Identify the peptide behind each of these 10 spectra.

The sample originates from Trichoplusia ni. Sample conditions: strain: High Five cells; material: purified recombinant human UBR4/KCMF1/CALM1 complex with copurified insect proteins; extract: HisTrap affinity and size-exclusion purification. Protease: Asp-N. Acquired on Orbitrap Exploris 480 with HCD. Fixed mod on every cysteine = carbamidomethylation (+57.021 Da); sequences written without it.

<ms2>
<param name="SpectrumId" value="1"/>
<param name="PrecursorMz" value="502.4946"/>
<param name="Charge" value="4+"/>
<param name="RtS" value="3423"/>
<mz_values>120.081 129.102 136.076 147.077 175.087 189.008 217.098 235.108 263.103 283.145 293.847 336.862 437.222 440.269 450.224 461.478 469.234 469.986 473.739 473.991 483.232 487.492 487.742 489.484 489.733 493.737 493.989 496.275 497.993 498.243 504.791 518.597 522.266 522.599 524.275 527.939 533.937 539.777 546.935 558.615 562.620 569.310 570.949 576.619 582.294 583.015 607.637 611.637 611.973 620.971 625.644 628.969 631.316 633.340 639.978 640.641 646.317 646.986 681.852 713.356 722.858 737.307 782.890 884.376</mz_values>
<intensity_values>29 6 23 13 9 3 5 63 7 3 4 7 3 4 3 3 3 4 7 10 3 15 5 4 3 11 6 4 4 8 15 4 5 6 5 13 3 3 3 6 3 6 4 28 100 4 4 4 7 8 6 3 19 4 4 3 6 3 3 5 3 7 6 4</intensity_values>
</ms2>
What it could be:
  DFYRCQEERILRGHGA (confident, 99%)
Bond coverage: 10 of 15; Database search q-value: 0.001; Species: Trichoplusia ni
Peak labels: 120.08 imm F, 136.08 imm Y, 147.08 y2, 235.11 a2, 263.10 b2, 293.85 y8³⁺, 336.86 y9³⁺, 440.27 y8²⁺, 473.74 y15⁴⁺, 473.99 y15⁴⁺ iso1, 496.28 y9-NH3²⁺, 497.99 precursor-H2O⁴⁺, 498.24 precursor-NH3⁴⁺, 504.79 y9²⁺, 527.94 y13³⁺, 569.31 y10²⁺, 582.29 y14³⁺, 620.97 b14³⁺, 631.32 y15³⁺, 633.34 y11²⁺, 639.98 b15³⁺, 713.36 y12²⁺, 782.89 y13-NH3²⁺

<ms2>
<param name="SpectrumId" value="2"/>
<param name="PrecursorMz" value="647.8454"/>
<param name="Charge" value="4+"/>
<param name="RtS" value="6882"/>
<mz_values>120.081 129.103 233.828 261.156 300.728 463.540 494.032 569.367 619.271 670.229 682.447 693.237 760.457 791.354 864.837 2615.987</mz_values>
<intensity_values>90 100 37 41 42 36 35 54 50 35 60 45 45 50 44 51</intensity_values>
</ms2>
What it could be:
  DLLKVLIPEIKQEMFTADENKN (fairly confident, 90%)
Bond coverage: 6 of 21; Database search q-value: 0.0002; Species: Trichoplusia ni
Peak labels: 120.08 imm F, 261.16 y2, 569.37 b5, 619.27 y5, 682.45 b6, 760.46 b13²⁺, 791.35 y7

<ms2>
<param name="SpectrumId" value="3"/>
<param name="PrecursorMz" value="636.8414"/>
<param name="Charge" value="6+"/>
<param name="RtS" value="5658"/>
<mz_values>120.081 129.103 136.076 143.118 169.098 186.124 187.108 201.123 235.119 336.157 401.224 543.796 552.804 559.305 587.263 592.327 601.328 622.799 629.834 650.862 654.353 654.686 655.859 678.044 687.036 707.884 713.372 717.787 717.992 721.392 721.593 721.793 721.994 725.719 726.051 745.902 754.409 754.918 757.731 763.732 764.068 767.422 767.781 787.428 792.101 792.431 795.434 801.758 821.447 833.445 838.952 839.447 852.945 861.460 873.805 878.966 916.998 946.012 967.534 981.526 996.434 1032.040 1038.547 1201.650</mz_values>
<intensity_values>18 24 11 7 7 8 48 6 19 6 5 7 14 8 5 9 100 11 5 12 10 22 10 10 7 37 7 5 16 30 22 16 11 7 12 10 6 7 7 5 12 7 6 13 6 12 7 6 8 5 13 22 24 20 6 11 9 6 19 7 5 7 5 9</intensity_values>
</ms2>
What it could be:
  DVGLARTTTGARVFGAMKGAVDGGLNVPHSIKRFPGY (fairly confident, 90%)
Bond coverage: 14 of 36; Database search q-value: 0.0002; Species: Trichoplusia ni
Peak labels: 120.08 imm F, 136.08 imm Y, 186.12 internal KG, 187.11 a2, 201.12 internal SI, 235.12 internal PH, 336.16 y3, 401.22 y10³⁺, 543.80 y9-H2O²⁺, 552.80 y9²⁺, 592.33 y10-H2O²⁺, 601.33 y10²⁺, 650.86 y11²⁺, 654.35 b20³⁺, 654.69 b20³⁺ iso1, 707.88 y12²⁺, 725.72 b22³⁺, 726.05 b22³⁺ iso1, 763.73 b24³⁺, 764.07 b24³⁺ iso1, 767.42 y6, 787.43 b16²⁺, 821.45 y15²⁺, 839.45 b26³⁺, 852.95 b17²⁺, 878.97 y16²⁺, 917.00 b18²⁺, 967.53 y8, 1201.65 y10

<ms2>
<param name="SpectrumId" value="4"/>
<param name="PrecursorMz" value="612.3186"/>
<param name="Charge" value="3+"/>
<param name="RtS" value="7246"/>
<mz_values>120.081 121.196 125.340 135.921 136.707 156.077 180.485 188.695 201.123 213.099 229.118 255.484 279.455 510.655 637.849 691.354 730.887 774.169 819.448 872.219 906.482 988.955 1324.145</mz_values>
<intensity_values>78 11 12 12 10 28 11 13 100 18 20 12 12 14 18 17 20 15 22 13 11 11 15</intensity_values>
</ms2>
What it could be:
  DLFGQADAVVKHVLEGH (fairly confident, 90%)
Bond coverage: 6 of 16; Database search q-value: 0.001; Species: Trichoplusia ni
Peak labels: 120.08 imm F, 156.08 y1, 201.12 a2, 213.10 y2, 229.12 b2, 637.85 y12²⁺, 691.35 y6, 819.45 y7

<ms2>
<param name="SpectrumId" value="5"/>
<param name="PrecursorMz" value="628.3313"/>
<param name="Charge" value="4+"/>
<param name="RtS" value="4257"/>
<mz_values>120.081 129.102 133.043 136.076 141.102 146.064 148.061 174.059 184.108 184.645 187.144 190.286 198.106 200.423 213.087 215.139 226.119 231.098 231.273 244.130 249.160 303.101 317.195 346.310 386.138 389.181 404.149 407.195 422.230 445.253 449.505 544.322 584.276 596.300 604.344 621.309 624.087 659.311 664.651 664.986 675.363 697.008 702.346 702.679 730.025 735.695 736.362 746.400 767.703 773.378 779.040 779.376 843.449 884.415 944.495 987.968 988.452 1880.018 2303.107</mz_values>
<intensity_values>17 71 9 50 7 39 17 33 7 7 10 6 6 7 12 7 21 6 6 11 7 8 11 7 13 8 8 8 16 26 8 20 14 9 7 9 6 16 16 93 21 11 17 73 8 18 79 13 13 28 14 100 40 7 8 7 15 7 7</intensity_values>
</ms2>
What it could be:
  DKYLDEAYKIQAKTPAMVQAAR (fairly confident, 90%)
Bond coverage: 9 of 21; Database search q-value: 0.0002; Species: Trichoplusia ni
Peak labels: 136.08 imm Y, 226.12 b2-H2O, 244.13 b2, 317.20 y3, 389.18 b3-H2O, 407.20 b3, 422.23 y8²⁺, 445.25 y4, 544.32 y5, 675.36 y6, 746.40 y7, 843.45 y8, 944.50 y9

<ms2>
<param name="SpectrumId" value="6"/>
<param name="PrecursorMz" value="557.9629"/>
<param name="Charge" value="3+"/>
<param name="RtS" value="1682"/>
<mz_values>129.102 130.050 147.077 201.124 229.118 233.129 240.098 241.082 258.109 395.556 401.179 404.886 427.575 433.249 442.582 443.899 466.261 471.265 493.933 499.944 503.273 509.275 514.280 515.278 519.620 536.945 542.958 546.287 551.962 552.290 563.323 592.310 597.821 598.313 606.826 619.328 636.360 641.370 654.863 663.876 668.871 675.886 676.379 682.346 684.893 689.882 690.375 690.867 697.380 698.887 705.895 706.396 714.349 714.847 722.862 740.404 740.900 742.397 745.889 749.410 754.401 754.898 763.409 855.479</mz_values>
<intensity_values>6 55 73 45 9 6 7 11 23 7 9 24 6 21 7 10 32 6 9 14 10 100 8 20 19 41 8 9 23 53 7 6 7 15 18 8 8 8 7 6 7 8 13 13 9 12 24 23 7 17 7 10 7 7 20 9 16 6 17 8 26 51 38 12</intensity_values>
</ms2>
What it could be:
  DREERRKIEIAEQ (fairly confident, 90%)
Bond coverage: 5 of 12; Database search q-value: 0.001; Species: Trichoplusia ni
Peak labels: 130.05 y1-NH3, 147.08 y1, 258.11 y2-H2O, 401.18 b3, 519.62 y12³⁺, 551.96 precursor-H2O³⁺, 552.29 precursor-NH3³⁺, 563.32 y9-NH3²⁺, 597.82 b9-H2O²⁺, 598.31 b9-NH3²⁺, 606.83 b9²⁺, 636.36 y10²⁺, 689.88 b11-H2O²⁺, 690.38 b11-NH3²⁺, 698.89 b11²⁺, 754.40 b12-H2O²⁺, 754.90 b12-NH3²⁺, 763.41 b12²⁺

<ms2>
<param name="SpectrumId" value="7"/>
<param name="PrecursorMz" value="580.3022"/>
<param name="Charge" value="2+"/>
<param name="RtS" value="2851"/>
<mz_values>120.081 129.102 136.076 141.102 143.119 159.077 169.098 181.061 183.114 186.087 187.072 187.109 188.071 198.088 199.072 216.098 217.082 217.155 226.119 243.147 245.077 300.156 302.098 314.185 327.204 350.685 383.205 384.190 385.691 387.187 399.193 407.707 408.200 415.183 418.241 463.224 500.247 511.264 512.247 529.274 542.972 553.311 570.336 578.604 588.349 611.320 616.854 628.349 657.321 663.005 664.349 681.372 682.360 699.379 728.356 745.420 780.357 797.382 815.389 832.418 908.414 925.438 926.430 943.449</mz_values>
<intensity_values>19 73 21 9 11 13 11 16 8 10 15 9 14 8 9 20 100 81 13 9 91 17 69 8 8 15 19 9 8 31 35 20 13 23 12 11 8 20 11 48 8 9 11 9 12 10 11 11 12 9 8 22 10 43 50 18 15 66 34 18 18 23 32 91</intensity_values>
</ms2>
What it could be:
  DEGIKNASQVV (confident, 99%)
Bond coverage: 7 of 10; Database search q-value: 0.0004; Species: Trichoplusia ni
Peak labels: 159.08 internal AS, 186.09 internal NA, 187.07 internal EG, 198.09 internal SQ-H2O, 216.10 internal SQ, 217.08 a2, 217.16 y2, 243.15 internal KN, 245.08 b2, 300.16 internal EGI, 302.10 b3, 314.19 internal KNA, 327.20 y3-H2O, 387.19 a4, 399.19 b8-H2O²⁺, 408.20 b8²⁺, 415.18 b4, 463.22 b9-H2O²⁺, 657.32 b6, 728.36 b7, 745.42 y7, 797.38 b8-H2O, 815.39 b8, 925.44 b9-H2O, 926.43 b9-NH3, 943.45 b9

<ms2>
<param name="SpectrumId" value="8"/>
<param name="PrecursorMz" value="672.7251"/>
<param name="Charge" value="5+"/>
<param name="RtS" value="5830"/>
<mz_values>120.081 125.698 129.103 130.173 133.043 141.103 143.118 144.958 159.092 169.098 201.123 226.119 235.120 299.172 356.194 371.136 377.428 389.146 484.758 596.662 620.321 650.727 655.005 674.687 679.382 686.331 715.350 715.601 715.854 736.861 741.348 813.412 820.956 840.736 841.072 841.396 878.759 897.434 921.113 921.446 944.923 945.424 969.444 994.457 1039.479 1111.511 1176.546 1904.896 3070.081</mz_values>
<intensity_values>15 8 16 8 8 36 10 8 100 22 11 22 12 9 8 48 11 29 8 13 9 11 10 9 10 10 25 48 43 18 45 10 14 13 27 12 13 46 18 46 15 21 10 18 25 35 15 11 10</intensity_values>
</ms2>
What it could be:
  DSWLPAGLGLQPHVSSCGHALHAACWRNYV (fairly confident, 90%)
Bond coverage: 8 of 29; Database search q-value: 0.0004; Species: Trichoplusia ni
Peak labels: 133.04 imm C(cam), 141.10 internal PA-CO, 159.09 imm W, 169.10 internal PA, 226.12 internal QP, 235.12 internal PH, 299.17 internal GLQ, 371.14 b3-H2O, 389.15 b3, 741.35 y19³⁺, 840.74 y22³⁺, 841.07 y22³⁺ iso1, 921.11 y25³⁺, 921.45 y25³⁺ iso1, 944.92 y16²⁺, 945.42 y16²⁺ iso1, 994.46 y17²⁺, 1039.48 y8, 1111.51 y19²⁺, 1176.55 y9

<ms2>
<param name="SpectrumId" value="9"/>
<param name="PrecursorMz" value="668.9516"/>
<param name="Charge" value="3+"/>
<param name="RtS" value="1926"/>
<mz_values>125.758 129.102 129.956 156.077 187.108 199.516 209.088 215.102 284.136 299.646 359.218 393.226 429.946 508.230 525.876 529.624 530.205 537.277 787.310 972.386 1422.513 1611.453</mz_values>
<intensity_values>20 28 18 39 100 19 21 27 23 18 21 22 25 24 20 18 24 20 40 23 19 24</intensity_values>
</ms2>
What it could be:
  DVMKSQETNGQEQMDQH (fairly confident, 90%)
Bond coverage: 6 of 16; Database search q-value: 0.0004; Species: Trichoplusia ni
Peak labels: 156.08 y1, 187.11 a2, 215.10 b2, 284.14 y2, 508.23 b9-H2O²⁺, 530.21 y4, 787.31 y6, 972.39 y8

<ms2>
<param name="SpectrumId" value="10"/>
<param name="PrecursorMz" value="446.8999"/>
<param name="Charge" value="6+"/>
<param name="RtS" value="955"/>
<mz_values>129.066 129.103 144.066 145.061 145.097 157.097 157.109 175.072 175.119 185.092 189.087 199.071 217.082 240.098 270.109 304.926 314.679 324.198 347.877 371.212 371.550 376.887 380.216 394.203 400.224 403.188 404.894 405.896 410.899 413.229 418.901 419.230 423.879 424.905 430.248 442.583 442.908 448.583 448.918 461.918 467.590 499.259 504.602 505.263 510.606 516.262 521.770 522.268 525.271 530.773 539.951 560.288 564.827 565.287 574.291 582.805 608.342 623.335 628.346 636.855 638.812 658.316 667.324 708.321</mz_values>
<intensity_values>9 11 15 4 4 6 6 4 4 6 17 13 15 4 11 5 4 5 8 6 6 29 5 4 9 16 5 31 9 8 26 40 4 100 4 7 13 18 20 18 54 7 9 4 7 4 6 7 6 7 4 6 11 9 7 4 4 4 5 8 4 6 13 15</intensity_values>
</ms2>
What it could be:
  DTASKRQVSSSEGAGSSAAGGRRARAR (fairly confident, 90%)
Bond coverage: 12 of 26; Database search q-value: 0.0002; Species: Trichoplusia ni
Peak labels: 129.07 internal GA, 145.06 internal GS, 157.11 y1-H2O, 175.07 internal SS, 175.12 y1, 189.09 a2, 199.07 b2-H2O, 217.08 b2, 270.11 b3-H2O, 324.20 y9³⁺, 347.88 y10³⁺, 376.89 y11³⁺, 394.20 b7²⁺, 405.90 y12³⁺, 424.91 y13³⁺, 448.58 y14³⁺, 448.92 y14³⁺ iso1, 467.59 y15³⁺, 510.61 y16³⁺, 521.77 b10-H2O²⁺, 522.27 b10-H2O²⁺ iso1, 530.77 b10²⁺, 564.83 y11²⁺, 565.29 b11-H2O²⁺, 574.29 b11²⁺, 608.34 y12²⁺, 628.35 y13-NH3²⁺, 636.86 y13²⁺, 638.81 b12²⁺, 658.32 b13-H2O²⁺, 667.32 b13²⁺